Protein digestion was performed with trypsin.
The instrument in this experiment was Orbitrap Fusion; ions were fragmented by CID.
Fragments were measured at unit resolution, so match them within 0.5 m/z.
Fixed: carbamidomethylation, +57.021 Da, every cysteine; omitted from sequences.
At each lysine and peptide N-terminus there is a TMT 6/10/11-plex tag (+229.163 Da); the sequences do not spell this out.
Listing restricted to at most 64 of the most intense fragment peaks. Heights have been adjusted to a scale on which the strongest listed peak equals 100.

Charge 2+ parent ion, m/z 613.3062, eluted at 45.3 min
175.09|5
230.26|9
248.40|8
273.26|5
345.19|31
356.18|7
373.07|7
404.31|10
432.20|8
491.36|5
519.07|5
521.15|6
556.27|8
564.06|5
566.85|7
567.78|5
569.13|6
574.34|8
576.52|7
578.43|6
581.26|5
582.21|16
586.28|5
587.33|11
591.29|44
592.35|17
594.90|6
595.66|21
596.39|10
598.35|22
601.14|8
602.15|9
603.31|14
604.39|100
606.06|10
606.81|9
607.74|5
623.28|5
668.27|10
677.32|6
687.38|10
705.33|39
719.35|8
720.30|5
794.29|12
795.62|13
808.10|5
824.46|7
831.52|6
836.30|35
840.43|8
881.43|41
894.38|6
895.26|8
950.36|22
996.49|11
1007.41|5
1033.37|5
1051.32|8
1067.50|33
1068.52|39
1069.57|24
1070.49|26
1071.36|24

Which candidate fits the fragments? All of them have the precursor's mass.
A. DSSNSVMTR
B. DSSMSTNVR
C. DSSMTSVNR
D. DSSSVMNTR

Answer: D
Count the b and y ions that match: 9 for A, 8 for B, 8 for C and 12 for D.

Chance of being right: 99%
Marked peaks:
175.09	y1
345.19	b1
373.07	y3-NH3
404.31	a2
432.20	b2
491.36	a3
519.07	b3
521.15	y4
603.31	y5-NH3
604.39	parent-H2O^2
677.32	a5
687.38	b5-H2O
705.33	b5
794.29	y7
836.30	b6
881.43	y8
950.36	b7
1033.37	b8-H2O
1051.32	b8